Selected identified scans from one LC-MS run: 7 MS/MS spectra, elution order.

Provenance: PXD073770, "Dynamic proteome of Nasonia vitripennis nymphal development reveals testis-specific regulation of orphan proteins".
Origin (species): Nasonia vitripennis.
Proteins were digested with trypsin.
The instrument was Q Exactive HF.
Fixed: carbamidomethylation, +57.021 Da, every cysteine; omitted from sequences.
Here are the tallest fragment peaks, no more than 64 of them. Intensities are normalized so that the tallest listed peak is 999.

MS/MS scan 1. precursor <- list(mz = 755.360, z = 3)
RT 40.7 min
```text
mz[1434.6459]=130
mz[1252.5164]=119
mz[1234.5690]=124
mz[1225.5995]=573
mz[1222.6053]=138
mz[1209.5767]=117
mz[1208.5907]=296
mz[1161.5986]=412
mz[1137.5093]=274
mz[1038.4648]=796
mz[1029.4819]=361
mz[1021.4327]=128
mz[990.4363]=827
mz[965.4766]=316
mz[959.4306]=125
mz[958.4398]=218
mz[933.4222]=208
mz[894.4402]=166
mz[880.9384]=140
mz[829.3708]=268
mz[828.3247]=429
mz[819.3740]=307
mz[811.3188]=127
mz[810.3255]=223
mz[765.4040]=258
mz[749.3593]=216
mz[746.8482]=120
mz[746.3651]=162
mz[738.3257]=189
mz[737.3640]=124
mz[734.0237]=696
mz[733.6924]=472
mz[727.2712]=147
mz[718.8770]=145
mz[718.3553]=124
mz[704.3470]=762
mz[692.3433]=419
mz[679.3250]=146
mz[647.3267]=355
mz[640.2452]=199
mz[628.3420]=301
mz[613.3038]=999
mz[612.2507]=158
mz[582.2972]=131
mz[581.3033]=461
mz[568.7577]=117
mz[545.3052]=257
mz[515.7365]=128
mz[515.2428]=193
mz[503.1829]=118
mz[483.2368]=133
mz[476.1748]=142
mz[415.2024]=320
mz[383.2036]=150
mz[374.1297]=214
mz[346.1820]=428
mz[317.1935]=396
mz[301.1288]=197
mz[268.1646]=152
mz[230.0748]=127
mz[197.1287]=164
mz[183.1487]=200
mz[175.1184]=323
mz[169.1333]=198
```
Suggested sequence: LDNCHSTPIPVAEHM(ox)LDAAR picked at isotope +1, 99%
Bond coverage: 12 of 19; Observed mass: 2263.058 Da (M+1 peak); Stretches of unproven order: L1-C4, P8-I9, P10-V11, L16-D17
Peaks accounted for: 175.1184 is y1, 317.1935 is y3, 545.3052 is y5, 692.3433 is y6, 415.2024 is y7^2, 958.4398 is y8, 1029.4819 is y9, 515.2428 is y9^2, 1225.5995 is y11, 613.3038 is y11^2, 880.9384 is y16^2, 503.1829 is b4, 640.2452 is b5, 727.2712 is b6, 828.3247 is b7, 1038.4648 is b9, 1234.5690 is b11, 1434.6459 is b13, 628.3420 is y6-CH4SO, 765.4040 is y7-CH4SO, 383.2036 is y7-CH4SO^2, 894.4402 is y8-CH4SO, 965.4766 is y9-CH4SO, 1161.5986 is y11-CH4SO, 1208.5907 is y11-NH3, 581.3033 is y11-CH4SO^2, 810.3255 is b7-H2O, 811.3188 is b7-NH3, 1021.4327 is b9-NH3, 612.2507 is a5, 733.6924 is prec-CH4SO^3, 749.3593 is prec-NH3^3, 169.1333 is int. PV-CO, 197.1287 is int. PV, 230.0748 is int. DN, 268.1646 is int. PVA, 734.0237 is prec-CH4SO^3 13C

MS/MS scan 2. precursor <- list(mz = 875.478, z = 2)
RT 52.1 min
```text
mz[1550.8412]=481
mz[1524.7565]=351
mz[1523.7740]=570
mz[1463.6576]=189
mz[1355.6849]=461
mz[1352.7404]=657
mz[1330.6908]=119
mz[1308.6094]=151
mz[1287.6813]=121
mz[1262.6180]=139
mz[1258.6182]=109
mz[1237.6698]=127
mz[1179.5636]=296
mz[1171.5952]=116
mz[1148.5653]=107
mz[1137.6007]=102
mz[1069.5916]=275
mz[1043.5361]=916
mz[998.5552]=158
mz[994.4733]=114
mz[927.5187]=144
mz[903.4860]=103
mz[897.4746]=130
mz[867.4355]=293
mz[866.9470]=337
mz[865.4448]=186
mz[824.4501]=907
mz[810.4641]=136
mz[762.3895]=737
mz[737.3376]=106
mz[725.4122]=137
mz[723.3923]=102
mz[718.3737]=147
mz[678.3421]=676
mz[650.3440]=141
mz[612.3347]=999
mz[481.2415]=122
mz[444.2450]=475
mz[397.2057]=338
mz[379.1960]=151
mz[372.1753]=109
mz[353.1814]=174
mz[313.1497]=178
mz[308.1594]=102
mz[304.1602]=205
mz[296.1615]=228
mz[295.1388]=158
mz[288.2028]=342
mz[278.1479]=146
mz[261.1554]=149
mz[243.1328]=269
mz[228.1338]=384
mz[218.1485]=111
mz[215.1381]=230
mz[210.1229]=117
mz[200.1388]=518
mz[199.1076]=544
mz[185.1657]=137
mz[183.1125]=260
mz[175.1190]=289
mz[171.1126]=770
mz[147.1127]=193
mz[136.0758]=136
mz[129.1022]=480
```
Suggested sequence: TPPTPSVAATTIPAPEAK picked at isotope +1, 99%
Bond coverage: 12 of 17; Observed mass: 1748.941 Da (M+1 peak); Stretches of unproven order: P5-V7, P13-A14, P15-E16
Peaks accounted for: 147.1127 is y1, 218.1485 is y2, 444.2450 is y4, 612.3347 is y6, 725.4122 is y7, 927.5187 is y9, 998.5552 is y10, 1069.5916 is y11, 1352.7404 is y14, 1550.8412 is y16, 824.4501 is y17^2, 199.1076 is b2, 296.1615 is b3, 397.2057 is b4, 1137.6007 is b12, 129.1022 is y1-H2O, 200.1388 is y2-H2O, 1237.6698 is y13-H2O, 278.1479 is b3-H2O, 379.1960 is b4-H2O, 1287.6813 is b14-H2O, 171.1126 is a2

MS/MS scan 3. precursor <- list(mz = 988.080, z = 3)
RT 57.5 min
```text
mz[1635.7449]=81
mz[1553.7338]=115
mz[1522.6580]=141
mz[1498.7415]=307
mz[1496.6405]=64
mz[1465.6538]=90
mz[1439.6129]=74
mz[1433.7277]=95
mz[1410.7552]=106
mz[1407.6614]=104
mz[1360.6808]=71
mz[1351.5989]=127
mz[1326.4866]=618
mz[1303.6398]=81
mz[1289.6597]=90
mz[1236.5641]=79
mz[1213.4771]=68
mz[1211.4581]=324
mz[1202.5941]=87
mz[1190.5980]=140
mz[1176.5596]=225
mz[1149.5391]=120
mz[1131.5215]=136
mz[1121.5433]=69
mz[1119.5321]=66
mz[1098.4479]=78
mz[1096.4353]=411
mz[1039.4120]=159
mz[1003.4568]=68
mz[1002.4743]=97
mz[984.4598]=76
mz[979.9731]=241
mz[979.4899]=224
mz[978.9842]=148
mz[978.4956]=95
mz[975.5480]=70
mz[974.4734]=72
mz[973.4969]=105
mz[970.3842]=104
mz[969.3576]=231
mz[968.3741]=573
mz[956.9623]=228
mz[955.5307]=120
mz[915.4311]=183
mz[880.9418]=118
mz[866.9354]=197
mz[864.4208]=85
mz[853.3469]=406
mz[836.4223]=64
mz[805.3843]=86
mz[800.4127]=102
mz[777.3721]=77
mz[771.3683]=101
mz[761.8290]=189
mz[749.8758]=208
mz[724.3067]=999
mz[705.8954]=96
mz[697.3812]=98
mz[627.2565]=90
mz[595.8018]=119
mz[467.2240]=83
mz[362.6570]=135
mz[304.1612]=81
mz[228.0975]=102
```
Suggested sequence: SSAFLQHGSSFSDNGLDDGADEPCYER picked at isotope +1, 99%
Bond coverage: 18 of 26; Taxon: Nasonia vitripennis; Observed mass: 2961.218 Da (M+1 peak); Stretches of unproven order: S1-H7, G8-S9, E26-R27
Peaks accounted for: 304.1612 is y2, 467.2240 is y3, 627.2565 is y4, 724.3067 is y5, 362.6570 is y5^2, 853.3469 is y6, 968.3741 is y7, 1039.4120 is y8, 1096.4353 is y9, 1211.4581 is y10, 1326.4866 is y11, 771.3683 is b7, 915.4311 is b9, 1002.4743 is b10, 1149.5391 is b11, 1236.5641 is b12, 1351.5989 is b13, 1465.6538 is b14, 1522.6580 is b15, 761.8290 is b15^2, 1635.7449 is b16, 228.0975 is b3-H2O, 984.4598 is b10-H2O, 1131.5215 is b11-H2O, 974.4734 is a10, 1121.5433 is a11

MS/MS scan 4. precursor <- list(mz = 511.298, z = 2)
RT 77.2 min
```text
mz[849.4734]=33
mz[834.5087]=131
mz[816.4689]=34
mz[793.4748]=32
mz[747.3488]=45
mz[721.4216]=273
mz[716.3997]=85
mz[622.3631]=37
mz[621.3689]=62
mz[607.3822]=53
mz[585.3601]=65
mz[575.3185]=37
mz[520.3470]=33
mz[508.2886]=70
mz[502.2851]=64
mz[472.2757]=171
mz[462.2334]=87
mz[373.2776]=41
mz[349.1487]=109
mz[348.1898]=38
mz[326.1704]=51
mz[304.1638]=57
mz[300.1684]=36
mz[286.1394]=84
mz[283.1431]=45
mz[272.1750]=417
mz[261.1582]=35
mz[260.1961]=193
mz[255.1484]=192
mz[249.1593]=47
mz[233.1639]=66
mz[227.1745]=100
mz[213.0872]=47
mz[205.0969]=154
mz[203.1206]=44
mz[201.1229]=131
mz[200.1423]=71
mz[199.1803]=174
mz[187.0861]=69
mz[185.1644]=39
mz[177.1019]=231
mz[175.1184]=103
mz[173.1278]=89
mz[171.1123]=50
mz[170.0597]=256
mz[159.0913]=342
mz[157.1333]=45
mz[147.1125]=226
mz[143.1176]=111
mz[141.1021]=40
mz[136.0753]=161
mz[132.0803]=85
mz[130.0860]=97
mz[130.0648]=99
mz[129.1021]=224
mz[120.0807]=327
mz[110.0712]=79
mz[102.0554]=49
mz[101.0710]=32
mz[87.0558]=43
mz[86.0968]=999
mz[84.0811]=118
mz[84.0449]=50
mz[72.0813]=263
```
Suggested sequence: WINSFLLK picked at isotope +1, 99%
Bond coverage: 7 of 7; Observed mass: 1020.581 Da (M+1 peak); Stretches of unproven order: none
Peaks accounted for: 147.1125 is y1, 260.1961 is y2, 373.2776 is y3, 520.3470 is y4, 607.3822 is y5, 721.4216 is y6, 834.5087 is y7, 300.1684 is b2, 129.1021 is y1-H2O, 130.0860 is y1-NH3, 272.1750 is a2, 502.2851 is prec-NH3^2, 199.1803 is int. LL-CO, 227.1745 is int. LL, 233.1639 is int. FL-CO, 261.1582 is int. FL, 348.1898 is int. SFL, 349.1487 is int. NSF, 462.2334 is int. INSF, 84.0811 is immonium K-NH3, 86.0968 is immonium L/I, 87.0558 is immonium N, 120.0807 is immonium F, 159.0913 is immonium W

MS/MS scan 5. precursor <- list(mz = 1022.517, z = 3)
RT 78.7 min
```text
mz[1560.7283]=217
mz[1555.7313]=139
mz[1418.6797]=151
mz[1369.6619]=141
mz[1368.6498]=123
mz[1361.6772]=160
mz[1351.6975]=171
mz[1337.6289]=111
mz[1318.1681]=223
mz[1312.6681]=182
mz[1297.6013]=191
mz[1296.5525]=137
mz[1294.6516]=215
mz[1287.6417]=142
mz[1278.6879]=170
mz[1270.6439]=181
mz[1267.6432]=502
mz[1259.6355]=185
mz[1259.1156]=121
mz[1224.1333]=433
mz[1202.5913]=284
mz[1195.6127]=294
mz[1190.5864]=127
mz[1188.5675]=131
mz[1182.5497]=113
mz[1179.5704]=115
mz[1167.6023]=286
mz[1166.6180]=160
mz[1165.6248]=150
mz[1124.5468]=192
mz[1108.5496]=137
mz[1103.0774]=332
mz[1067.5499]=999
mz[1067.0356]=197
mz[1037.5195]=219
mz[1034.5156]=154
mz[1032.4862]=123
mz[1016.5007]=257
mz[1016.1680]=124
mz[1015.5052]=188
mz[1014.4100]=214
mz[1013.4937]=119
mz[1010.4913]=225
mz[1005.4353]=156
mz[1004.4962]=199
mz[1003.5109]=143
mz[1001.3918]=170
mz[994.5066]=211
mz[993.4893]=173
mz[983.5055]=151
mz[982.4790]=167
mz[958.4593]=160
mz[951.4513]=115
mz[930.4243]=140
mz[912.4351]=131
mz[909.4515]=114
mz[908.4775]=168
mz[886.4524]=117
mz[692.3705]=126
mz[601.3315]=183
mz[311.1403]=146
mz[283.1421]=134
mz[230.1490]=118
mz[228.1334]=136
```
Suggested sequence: VGANSTSGGGAAPASGVSEDILKEFSEEIRK picked at isotope +2, 90%
Bond coverage: 13 of 30; Taxon: Nasonia vitripennis; Observed mass: 3064.529 Da (M+2 peak); Stretches of unproven order: V1-A3, G9-A11, P13-A14, S15-I21, F25-K31
Peaks accounted for: 908.4775 is y7, 1037.5195 is y8, 1165.6248 is y9, 1278.6879 is y10, 983.5055 is y17^2, 1067.5499 is y19^2, 1103.0774 is y20^2, 1195.6127 is y23^2, 1224.1333 is y24^2, 1267.6432 is y25^2, 1318.1681 is y26^2, 1361.6772 is y27^2, 1418.6797 is y28^2, 228.1334 is b3, 930.4243 is b12, 1259.1156 is y25-NH3^2, 1016.1680 is prec-NH3^3, 1016.5007 is prec-NH3^3 13C, 1166.6180 is y9 13C

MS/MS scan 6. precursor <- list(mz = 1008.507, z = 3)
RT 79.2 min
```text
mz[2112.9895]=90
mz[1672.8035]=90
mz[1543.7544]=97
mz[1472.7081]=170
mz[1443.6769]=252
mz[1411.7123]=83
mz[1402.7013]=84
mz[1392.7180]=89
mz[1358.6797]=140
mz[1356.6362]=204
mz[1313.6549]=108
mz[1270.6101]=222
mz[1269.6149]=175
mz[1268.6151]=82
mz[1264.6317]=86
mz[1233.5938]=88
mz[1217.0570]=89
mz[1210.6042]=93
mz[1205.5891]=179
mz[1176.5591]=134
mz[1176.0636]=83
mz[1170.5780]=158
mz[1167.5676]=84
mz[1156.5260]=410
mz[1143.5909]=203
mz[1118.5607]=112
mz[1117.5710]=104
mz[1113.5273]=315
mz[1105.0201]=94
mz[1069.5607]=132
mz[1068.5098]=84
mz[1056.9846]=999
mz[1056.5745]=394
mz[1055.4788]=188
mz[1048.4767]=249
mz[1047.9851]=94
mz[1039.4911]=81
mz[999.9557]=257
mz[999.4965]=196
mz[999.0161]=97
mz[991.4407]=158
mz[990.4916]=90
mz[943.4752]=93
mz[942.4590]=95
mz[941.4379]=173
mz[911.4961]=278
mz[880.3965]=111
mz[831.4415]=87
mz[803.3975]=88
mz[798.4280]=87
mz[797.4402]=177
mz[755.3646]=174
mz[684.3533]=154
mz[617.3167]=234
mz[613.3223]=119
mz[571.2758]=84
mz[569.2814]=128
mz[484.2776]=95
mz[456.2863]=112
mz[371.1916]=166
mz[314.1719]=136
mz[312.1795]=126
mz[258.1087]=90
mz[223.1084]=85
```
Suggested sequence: LAEGLEALLPNNDEANSQSPQTLGTFHR picked at isotope +1, 99%
Bond coverage: 16 of 27; Taxon: Nasonia vitripennis; Observed mass: 3022.499 Da (M+1 peak); Stretches of unproven order: L1-E3, P10-D13, S17-Q18, P20-Q21, T22-L23, G24-F26, H27-R28
Peaks accounted for: 312.1795 is y2, 617.3167 is y5, 831.4415 is y7, 1056.5745 is y9, 1143.5909 is y10, 1358.6797 is y12, 1472.7081 is y13, 1543.7544 is y14, 1672.8035 is y15, 2112.9895 is y19, 1056.9846 is y19^2, 1113.5273 is y20^2, 1205.5891 is y22^2, 314.1719 is b3, 371.1916 is b4, 484.2776 is b5, 613.3223 is b6, 684.3533 is b7, 797.4402 is b8, 999.9557 is y18-NH3^2, 1047.9851 is y19-H2O^2, 1048.4767 is y19-NH3^2, 1105.0201 is y20-NH3^2, 258.1087 is int. AEG

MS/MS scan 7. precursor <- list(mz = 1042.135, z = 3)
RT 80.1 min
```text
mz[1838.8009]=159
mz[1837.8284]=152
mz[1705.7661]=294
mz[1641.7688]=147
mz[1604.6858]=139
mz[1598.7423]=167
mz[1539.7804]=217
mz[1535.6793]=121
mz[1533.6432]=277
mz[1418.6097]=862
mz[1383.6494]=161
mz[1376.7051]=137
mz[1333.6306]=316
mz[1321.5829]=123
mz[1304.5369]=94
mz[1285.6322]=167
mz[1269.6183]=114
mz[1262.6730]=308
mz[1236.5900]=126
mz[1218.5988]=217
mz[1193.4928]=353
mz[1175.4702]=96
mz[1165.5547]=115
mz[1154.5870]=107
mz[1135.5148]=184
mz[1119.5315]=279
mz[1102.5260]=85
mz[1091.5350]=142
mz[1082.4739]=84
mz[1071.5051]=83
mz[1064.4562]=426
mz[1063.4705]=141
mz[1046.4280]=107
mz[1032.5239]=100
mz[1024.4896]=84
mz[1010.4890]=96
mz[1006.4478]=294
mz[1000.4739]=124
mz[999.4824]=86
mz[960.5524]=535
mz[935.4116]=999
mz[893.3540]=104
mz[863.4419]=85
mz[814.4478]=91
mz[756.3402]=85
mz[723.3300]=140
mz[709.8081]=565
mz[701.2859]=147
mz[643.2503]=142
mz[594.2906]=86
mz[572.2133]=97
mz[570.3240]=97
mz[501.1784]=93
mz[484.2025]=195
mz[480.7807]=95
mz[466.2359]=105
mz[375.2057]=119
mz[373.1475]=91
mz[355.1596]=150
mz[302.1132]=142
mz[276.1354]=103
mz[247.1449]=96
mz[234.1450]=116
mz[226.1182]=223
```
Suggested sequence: M(ox)KVWGCDIIVDWADPQEEPDEQTMSK picked at isotope +1, 99%
Bond coverage: 17 of 25; Observed mass: 3123.383 Da (M+1 peak); Stretches of unproven order: M1-K2, W4-D7, P15-Q16, P19-D20, T23-M24, S25-K26
Peaks accounted for: 234.1450 is y2, 466.2359 is y4, 594.2906 is y5, 723.3300 is y6, 935.4116 is y8, 1064.4562 is y9, 1193.4928 is y10, 1418.6097 is y12, 709.8081 is y12^2, 1533.6432 is y13, 1604.6858 is y14, 276.1354 is b2, 375.2057 is b3, 893.3540 is b7, 1006.4478 is b8, 1119.5315 is b9, 1218.5988 is b10, 1333.6306 is b11, 1705.7661 is b14, 1304.5369 is y11-NH3, 701.2859 is y12-NH3^2, 1641.7688 is b14-CH4SO, 1091.5350 is a9, 226.1182 is int. PQ, 302.1132 is int. DW, 355.1596 is int. PQE, 373.1475 is int. DWA, 484.2025 is int. PQEE